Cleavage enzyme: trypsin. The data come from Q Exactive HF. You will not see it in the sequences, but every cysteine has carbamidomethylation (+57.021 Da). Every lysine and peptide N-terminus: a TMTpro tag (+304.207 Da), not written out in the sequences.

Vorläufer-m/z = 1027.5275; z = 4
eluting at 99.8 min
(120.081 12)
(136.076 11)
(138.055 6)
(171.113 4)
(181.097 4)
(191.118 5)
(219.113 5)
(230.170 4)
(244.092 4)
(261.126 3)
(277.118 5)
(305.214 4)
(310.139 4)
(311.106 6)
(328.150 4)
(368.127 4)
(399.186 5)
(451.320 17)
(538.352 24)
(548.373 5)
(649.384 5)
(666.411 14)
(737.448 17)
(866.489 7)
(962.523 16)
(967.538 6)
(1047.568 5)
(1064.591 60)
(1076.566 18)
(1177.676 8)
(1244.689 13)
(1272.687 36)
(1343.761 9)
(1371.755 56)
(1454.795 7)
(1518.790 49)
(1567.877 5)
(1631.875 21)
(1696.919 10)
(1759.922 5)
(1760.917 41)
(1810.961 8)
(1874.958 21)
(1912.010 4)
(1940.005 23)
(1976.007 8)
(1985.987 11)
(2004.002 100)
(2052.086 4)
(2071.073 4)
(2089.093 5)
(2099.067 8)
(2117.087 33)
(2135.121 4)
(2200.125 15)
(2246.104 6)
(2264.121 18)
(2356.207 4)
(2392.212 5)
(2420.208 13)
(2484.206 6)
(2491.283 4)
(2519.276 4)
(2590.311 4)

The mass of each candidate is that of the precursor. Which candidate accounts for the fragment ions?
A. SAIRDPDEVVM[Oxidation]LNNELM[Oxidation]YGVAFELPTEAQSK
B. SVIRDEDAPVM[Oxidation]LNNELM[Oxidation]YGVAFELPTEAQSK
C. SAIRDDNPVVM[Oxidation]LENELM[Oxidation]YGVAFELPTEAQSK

C, namely SAIRDDNPVVM[Oxidation]LENELM[Oxidation]YGVAFELPTEAQSK.

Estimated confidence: 0.99
Explained peaks:
| m/z | ion |
|---|---|
| 451.320 | y1+ |
| 538.352 | y2+ |
| 666.411 | y3+ |
| 737.448 | y4+ |
| 866.489 | y5+ |
| 967.538 | y6+ |
| 1064.591 | y7+ |
| 1177.676 | y8+ |
| 962.523 | b6+ |
| 1076.566 | b7+ |
| 1272.687 | b9+ |
| 1371.755 | b10+ |
| 1518.790 | b11+ |
| 1631.875 | b12+ |
| 1760.917 | b13+ |
| 1874.958 | b14+ |
| 2004.002 | b15+ |
| 2117.087 | b16+ |
| 2264.121 | b17+ |
| 2484.206 | b19+ |
| 649.384 | y3-NH3+ |
| 1047.568 | y7-NH3+ |
| 1454.795 | b11-CH4SO+ |
| 1567.877 | b12-CH4SO+ |
| 1696.919 | b13-CH4SO+ |
| 1810.961 | b14-CH4SO+ |
| 1940.005 | b15-CH4SO+ |
| 1985.987 | b15-H2O+ |
| 2099.067 | b16-H2O+ |
| 2200.125 | b17-CH4SO+ |
| 2246.104 | b17-H2O+ |
| 2420.208 | b19-CH4SO+ |
| 2519.276 | b20-CH4SO+ |
| 2590.311 | b21-CH4SO+ |
| 548.373 | a3+ |
| 1244.689 | a9+ |
| 1343.761 | a10+ |
| 1976.007 | a15+ |
| 2089.093 | a16+ |
| 171.113 | internal VA |
| 191.118 | internal AF-CO |
| 219.113 | internal AF |
| 244.092 | internal EN |
| 261.126 | internal M[Oxidation]L |
| 277.118 | internal FE |
| 310.139 | internal PTE-H2O |
| 311.106 | internal M[Oxidation]Y |
| 328.150 | internal PTE |
| 368.127 | internal M[Oxidation]YG |
| 399.186 | internal PTEA |
| 120.081 | Imm-F |
| 136.076 | Imm-Y |
| 305.214 | intact tag |